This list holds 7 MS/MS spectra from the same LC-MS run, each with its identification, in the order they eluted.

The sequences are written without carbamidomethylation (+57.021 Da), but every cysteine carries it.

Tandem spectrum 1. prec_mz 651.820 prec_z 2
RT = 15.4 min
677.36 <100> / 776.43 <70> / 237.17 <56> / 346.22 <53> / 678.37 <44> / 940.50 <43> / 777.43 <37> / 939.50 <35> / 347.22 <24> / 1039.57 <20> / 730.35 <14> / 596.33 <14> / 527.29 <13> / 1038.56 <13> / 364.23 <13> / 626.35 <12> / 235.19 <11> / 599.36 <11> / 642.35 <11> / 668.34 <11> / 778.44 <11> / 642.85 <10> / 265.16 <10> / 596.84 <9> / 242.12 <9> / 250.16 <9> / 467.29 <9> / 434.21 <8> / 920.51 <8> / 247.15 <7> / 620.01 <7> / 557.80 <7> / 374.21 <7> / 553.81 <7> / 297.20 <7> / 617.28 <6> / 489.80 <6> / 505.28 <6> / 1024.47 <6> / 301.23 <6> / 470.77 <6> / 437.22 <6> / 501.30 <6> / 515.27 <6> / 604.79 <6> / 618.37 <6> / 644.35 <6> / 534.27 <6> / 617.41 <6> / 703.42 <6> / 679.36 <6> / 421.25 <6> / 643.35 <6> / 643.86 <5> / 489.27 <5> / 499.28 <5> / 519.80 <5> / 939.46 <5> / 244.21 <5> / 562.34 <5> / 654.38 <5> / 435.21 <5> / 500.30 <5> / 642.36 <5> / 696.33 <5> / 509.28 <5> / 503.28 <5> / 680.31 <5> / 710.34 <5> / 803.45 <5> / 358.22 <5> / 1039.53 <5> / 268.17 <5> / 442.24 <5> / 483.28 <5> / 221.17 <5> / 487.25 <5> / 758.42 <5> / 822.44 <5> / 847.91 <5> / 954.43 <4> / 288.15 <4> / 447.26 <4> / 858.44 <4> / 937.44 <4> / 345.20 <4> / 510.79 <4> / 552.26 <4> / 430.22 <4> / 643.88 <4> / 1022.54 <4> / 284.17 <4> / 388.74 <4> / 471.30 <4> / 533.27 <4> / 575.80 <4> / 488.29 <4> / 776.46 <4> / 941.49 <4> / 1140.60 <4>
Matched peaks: 244.21: y2+ +PK, 505.28: y4+ +NF, 562.34: y5+ +G, 677.36: y6+ +N[+0.9840], 776.43: y7+ +V, 939.50: y8+ +Y, 1038.56: y9+ +V, 265.16: b2+ +YT, 364.23: b3+ +V, 527.29: b4+ +Y, 626.35: b5+ +V, 374.21: y3-NH3+, 247.15: b2-H2O+, 346.22: b3-H2O+, 509.28: b4-H2O+, 237.17: a2+, 499.28: a4+, 642.85: prec-H2O++, 678.37: y6+ 13C, 1039.53: y9+ 13C
Putative peptide: YTVYVN[+0.9840]GNFPK
Confidence: confident, 98%
Chemical formula: C62H87N13O18; Matched intensity: 45%; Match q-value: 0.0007; Source protein: Ectonucleotide pyrophosphatase/phosphodiesterase 1 (NPP1, P25353); Residues: 479-489

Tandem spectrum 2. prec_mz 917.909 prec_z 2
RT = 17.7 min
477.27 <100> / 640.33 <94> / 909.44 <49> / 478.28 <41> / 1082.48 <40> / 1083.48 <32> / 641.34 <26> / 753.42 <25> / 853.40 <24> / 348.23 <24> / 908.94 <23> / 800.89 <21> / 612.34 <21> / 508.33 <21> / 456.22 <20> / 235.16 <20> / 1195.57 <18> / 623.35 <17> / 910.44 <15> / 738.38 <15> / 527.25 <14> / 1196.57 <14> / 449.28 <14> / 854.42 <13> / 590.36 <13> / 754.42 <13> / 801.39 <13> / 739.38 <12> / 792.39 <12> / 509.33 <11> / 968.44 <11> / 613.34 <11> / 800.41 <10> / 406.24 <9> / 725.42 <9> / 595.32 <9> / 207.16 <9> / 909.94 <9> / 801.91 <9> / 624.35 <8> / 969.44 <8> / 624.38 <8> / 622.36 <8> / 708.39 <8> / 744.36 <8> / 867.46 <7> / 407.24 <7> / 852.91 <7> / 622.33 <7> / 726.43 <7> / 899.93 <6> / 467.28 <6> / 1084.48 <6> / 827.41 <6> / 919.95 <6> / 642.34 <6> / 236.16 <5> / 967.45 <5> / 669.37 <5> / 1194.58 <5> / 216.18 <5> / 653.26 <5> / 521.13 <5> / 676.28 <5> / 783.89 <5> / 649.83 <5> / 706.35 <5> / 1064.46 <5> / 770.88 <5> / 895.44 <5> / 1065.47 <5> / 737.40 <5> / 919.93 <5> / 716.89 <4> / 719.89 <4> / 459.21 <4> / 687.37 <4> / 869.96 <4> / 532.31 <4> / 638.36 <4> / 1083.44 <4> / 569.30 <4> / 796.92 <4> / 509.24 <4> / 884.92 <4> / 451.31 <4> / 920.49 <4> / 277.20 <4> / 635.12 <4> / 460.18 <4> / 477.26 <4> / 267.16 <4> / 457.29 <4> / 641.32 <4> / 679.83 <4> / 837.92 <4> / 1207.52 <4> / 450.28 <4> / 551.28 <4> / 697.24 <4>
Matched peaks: 451.31: y3+ +YIR, 508.33: y4+ +G, 623.35: y5+ +N[+0.9840], 738.38: y6+ +D, 853.40: y7+ +D, 968.44: y8+ +D, 1082.48: y9+ +N, 1195.57: y10+ +L, 679.83: y11++ +Y, 744.36: y12++ +E, 800.89: y13++ +I, 235.16: b2+ +YA, 348.23: b3+ +I, 477.27: b4+ +E, 640.33: b5+ +Y, 753.42: b6+ +L, 867.46: b7+ +N, 1064.46: y9-H2O+, 459.21: b4-H2O+, 622.36: b5-H2O+, 1194.58: b10-H2O+, 207.16: a2+, 449.28: a4+, 612.34: a5+, 725.42: a6+, 908.94: prec-H2O++, 478.28: b4+ 13C, 509.24: y4+ 13C, 624.35: y5+ 13C, 641.32: b5+ 13C, 754.42: b6+ 13C, 854.42: y7+ 13C, 969.44: y8+ 13C, 1083.44: y9+ 13C, 1196.57: y10+ 13C
Putative peptide: YAIEYLNDDDN[+0.9840]GYIR
Confidence: fairly confident, 95%
Chemical formula: C81H115N19O30; Matched intensity: 56%; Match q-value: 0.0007

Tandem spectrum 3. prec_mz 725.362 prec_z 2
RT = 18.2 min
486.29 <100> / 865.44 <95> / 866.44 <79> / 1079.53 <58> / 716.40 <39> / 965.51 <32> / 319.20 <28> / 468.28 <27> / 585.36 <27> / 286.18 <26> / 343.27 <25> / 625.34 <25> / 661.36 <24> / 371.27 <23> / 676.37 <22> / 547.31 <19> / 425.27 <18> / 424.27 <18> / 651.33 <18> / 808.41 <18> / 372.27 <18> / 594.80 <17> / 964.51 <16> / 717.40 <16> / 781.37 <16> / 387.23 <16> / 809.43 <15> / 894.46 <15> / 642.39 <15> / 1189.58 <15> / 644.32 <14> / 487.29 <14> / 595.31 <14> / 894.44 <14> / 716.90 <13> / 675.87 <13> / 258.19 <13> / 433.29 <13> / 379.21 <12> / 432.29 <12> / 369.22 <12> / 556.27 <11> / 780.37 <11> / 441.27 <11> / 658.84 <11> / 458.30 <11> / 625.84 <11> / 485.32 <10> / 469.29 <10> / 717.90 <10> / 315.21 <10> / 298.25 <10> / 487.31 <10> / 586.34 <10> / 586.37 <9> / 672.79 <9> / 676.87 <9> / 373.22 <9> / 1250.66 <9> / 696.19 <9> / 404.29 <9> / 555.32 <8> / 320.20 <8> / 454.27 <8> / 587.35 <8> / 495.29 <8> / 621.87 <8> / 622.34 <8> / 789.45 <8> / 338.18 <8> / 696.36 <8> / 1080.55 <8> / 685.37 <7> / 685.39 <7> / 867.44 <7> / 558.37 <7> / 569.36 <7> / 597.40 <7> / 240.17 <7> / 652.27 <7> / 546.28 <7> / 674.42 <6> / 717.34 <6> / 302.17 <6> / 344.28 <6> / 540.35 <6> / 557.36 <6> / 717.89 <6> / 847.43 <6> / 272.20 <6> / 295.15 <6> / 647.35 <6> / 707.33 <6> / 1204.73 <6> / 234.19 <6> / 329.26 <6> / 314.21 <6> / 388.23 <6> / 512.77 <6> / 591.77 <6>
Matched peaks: 319.20: y3+ +N[+0.9840]GK, 432.29: y4+ +L, 547.31: y5+ +D, 661.36: y6+ +N, 808.41: y7+ +F, 865.44: y8+ +G, 433.29: y8++, 964.51: y9+ +V, 1079.53: y10+ +D, 540.35: y10++, 675.87: y13++ +TGL, 258.19: b3+ +VTG, 371.27: b4+ +L, 486.29: b5+ +D, 585.36: b6+ +V, 642.39: b7+ +G, 789.45: b8+ +F, 302.17: y3-NH3+, 644.32: y6-NH3+, 847.43: y8-H2O+, 240.17: b3-H2O+, 468.28: b5-H2O+, 343.27: a4+, 458.30: a5+, 716.40: prec-H2O++, 469.29: b5-H2O+ 13C, 487.29: b5+ 13C, 586.34: b6+ 13C, 1080.55: y10+ 13C
Putative peptide: VTGLDVGFNDLN[+0.9840]GK
Confidence: fairly confident, 95%
Chemical formula: C63H100N16O23; Matched intensity: 45%; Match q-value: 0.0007; Source protein: MAP-homologous protein 1 (MHP1, P43638); Residues: 860-873

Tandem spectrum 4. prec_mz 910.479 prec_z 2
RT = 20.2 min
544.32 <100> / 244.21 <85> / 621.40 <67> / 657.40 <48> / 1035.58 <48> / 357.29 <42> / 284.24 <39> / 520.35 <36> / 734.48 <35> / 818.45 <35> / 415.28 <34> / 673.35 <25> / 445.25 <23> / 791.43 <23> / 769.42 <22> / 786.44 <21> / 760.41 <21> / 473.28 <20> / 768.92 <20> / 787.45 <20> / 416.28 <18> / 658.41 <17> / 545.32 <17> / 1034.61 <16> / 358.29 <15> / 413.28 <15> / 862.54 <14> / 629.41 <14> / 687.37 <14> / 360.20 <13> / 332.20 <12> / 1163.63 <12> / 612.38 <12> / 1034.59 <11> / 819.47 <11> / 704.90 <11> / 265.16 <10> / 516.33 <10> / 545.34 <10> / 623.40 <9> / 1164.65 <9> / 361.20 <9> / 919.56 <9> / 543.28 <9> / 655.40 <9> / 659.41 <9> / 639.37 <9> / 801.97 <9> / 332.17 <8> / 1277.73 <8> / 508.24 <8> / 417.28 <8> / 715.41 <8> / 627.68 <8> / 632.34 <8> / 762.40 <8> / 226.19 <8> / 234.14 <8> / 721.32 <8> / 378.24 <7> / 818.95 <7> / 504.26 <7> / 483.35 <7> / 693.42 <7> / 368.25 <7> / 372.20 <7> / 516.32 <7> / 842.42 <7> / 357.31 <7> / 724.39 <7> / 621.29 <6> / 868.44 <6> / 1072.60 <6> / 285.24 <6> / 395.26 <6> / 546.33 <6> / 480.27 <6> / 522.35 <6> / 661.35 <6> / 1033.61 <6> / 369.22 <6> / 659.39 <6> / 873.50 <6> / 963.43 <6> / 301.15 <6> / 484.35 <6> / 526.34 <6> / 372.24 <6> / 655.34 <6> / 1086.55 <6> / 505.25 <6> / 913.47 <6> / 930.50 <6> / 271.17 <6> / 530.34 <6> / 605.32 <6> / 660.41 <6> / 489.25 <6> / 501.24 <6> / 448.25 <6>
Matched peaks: 244.21: y2+ +PK, 357.29: y3+ +I, 520.35: y4+ +Y, 621.40: y5+ +T, 734.48: y6+ +I, 862.54: y7+ +Q, 919.56: y8+ +G, 1034.61: y9+ +N[+0.9840], 1163.63: y10+ +E, 768.92: y13++ +MEL, 818.45: y14++ +V, 284.24: b3+ +AIV, 415.28: b4+ +M, 544.32: b5+ +E, 657.40: b6+ +L, 786.44: b7+ +E, 1086.55: b10+ +N[+0.9840]GQ, 226.19: y2-H2O+, 526.34: b5-H2O+, 639.37: b6-H2O+, 516.33: a5+, 629.41: a6+, 873.50: a8+, 930.50: a9+, 545.32: b5+ 13C, 658.41: b6+ 13C, 1164.65: y10+ 13C
Putative peptide: AIVMELEN[+0.9840]GQITYIPK
Confidence: fairly confident, 95%
Chemical formula: C82H134N18O26S; Matched intensity: 50%; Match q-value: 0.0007; Source protein: ER membrane protein complex subunit 1 (EMC1, P25574); Residues: 620-635

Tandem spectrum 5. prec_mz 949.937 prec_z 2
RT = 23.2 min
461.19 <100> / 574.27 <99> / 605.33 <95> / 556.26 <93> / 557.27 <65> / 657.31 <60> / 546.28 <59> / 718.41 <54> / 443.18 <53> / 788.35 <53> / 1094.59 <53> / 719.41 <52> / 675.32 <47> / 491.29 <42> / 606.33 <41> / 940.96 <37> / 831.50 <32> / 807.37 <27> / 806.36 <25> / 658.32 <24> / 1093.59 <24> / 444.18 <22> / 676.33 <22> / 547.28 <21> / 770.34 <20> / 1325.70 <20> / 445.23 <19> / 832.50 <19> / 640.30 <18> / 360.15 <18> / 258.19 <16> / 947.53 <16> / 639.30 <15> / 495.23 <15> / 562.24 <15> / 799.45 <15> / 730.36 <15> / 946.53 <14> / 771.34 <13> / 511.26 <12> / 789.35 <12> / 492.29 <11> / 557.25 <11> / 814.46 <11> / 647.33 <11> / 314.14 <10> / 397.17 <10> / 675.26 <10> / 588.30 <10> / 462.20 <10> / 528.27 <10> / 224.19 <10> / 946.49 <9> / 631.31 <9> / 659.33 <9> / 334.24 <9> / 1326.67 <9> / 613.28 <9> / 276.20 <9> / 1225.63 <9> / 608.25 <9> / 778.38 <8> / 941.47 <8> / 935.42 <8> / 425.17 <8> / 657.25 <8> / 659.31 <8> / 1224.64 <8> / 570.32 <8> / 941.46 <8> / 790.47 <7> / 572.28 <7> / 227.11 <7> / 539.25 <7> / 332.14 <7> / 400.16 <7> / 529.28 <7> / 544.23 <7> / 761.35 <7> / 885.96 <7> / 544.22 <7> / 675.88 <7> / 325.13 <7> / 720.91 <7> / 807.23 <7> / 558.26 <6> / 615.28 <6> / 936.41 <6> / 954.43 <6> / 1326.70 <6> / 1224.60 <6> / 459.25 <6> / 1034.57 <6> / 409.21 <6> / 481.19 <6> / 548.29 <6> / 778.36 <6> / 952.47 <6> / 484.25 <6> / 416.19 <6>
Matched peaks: 276.20: y2+ +EK, 491.29: y4+ +SQ, 605.33: y5+ +N, 718.41: y6+ +L, 831.50: y7+ +I, 946.53: y8+ +D, 1093.59: y9+ +F, 1224.64: y10+ +M, 1325.70: y11+ +T, 770.34: y13++ +TI, 360.15: b3+ +EDD, 461.19: b4+ +T, 574.27: b5+ +I, 675.32: b6+ +T, 806.36: b7+ +M, 258.19: y2-H2O+, 588.30: y5-NH3+, 814.46: y7-NH3+, 227.11: b2-H2O+, 443.18: b4-H2O+, 556.26: b5-H2O+, 657.31: b6-H2O+, 788.35: b7-H2O+, 935.42: b8-H2O+, 332.14: a3+, 546.28: a5+, 647.33: a6+, 778.38: a7+, 940.96: prec-H2O++, 462.20: b4+ 13C, 492.29: y4+ 13C, 557.25: b5-H2O+ 13C, 606.33: y5+ 13C, 658.32: b6-H2O+ 13C, 789.35: b7-H2O+ 13C, 807.23: b7+ 13C, 832.50: y7+ 13C, 1326.67: y11+ 13C
Putative peptide: EDDTITMFDILNSQEK
Confidence: confident, 99%
Chemical formula: C80H127N19O32S; Matched intensity: 61%; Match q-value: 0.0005; Source protein: Nucleoporin NUP82 (NUP82, P40368); Residues: 147-162

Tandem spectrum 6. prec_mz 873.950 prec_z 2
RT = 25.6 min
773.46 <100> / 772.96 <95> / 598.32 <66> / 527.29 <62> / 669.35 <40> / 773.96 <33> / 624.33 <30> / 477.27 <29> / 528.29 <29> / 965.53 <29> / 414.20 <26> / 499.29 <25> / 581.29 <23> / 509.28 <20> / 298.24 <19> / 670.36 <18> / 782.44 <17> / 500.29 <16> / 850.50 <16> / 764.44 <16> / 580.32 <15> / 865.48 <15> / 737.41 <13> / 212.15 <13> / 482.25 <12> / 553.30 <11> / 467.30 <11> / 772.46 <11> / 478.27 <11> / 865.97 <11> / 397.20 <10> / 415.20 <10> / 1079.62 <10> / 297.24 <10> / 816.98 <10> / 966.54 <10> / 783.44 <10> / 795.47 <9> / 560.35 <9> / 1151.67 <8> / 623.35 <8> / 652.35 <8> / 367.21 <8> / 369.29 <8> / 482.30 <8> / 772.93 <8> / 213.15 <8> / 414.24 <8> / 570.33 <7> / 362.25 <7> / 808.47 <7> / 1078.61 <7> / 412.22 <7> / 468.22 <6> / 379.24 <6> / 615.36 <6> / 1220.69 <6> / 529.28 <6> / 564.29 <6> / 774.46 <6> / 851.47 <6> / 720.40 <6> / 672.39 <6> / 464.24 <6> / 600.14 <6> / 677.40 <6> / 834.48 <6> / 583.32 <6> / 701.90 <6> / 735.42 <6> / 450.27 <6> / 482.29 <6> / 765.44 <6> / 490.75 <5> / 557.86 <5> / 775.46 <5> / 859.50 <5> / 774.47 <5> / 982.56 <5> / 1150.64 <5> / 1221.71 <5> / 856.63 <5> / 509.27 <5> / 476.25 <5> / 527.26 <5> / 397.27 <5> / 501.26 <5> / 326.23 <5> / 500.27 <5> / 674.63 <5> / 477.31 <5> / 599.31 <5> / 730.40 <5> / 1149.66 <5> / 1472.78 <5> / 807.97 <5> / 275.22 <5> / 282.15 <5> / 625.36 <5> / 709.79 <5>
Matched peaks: 275.22: y2+ +QK, 362.25: y3+ +S, 477.27: y4+ +N[+0.9840], 624.33: y5+ +F, 737.41: y6+ +L, 850.50: y7+ +L, 965.53: y8+ +D, 1078.61: y9+ +L, 1149.66: y10+ +A, 1220.69: y11+ +A, 772.96: y14++ +PNI, 414.20: b4+, 527.29: b5+ +I, 598.32: b6+ +A, 669.35: b7+ +A, 782.44: b8+ +L, 1472.78: b14+, 720.40: y6-NH3+, 282.15: b3-H2O+, 397.20: b4-NH3+, 509.28: b5-H2O+, 580.32: b6-H2O+, 581.29: b6-NH3+, 652.35: b7-NH3+, 764.44: b8-H2O+, 499.29: a5+, 570.33: a6+, 982.56: a10+, 528.29: b5+ 13C, 599.31: b6+ 13C, 625.36: y5+ 13C, 670.36: b7+ 13C, 783.44: b8+ 13C, 851.47: y7+ 13C, 966.54: y8+ 13C, 1221.71: y11+ 13C
Putative peptide: DSPNIAALDLLFN[+0.9840]SQK
Confidence: fairly confident, 95%
Chemical formula: C77H123N19O27; Matched intensity: 54%; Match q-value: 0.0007; Source protein: Calcium-transporting ATPase 2 (PMC1, P38929); Residues: 711-726

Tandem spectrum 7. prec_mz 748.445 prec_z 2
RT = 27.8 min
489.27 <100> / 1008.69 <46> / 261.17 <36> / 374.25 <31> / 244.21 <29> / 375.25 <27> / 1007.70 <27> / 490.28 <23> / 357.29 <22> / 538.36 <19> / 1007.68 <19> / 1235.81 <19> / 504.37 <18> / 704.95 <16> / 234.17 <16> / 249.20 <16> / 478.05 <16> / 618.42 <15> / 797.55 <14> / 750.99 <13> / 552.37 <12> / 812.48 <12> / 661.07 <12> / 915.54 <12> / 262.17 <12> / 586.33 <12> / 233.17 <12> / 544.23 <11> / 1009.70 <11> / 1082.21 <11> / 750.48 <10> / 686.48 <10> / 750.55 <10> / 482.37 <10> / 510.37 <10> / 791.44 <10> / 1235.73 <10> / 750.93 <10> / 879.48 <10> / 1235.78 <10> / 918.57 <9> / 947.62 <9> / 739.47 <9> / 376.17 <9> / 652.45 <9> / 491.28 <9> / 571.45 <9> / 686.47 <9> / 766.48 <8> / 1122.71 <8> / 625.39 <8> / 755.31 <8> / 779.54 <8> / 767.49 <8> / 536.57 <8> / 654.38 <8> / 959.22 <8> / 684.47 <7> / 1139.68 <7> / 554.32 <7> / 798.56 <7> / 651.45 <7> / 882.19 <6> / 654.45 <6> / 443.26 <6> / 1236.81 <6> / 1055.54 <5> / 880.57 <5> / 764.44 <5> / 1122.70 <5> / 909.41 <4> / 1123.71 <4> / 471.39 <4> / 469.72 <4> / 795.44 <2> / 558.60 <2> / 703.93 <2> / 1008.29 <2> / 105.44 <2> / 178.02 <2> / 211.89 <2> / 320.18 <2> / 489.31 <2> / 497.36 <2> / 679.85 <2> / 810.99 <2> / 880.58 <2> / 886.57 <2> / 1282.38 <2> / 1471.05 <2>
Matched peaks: 244.21: y2+ +PK, 357.29: y3+ +L, 684.47: y6+ +DVI, 797.55: y7+ +L, 1007.70: y9+ +PI, 504.37: y9++, 1122.71: y10+ +D, 1235.81: y11+ +I, 618.42: y11++, 261.17: b2+ +PY, 374.25: b3+ +I, 489.27: b4+ +D, 586.33: b5+ +P, 812.48: b7+ +IL, 1139.68: b10+ +DVI, 552.37: y5-NH3+, 779.54: y7-H2O+, 471.39: b4-H2O+, 795.44: b7-NH3+, 909.41: b8-H2O+, 1008.69: b9-H2O+, 233.17: a2+, 739.47: prec-H2O++, 798.56: y7+ 13C, 1009.70: b9-H2O+ 13C, 1123.71: y10+ 13C, 1236.81: y11+ 13C
Putative peptide: PYIDPILDVILPK
Confidence: confident, 99%
Chemical formula: C73H118N14O19; Matched intensity: 48%; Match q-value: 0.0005; Source protein: Serine/threonine-protein kinase TOR2 (TOR2, P32600); Residues: 756-768

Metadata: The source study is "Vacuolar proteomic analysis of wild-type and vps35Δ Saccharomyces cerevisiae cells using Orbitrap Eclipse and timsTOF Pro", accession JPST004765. The sample originates from Saccharomyces cerevisiae. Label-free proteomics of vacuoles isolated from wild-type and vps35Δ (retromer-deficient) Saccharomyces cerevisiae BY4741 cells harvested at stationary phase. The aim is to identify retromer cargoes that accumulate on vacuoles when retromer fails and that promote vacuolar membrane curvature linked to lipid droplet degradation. Vacuoles isolated from stationary-phase yeast cells; label-free LC-MS/MS acquired on Orbitrap Eclipse and timsTOF Pro for cross-validation. The protease used was trypsin. Fragment m/z values are accurate only to about 0.5.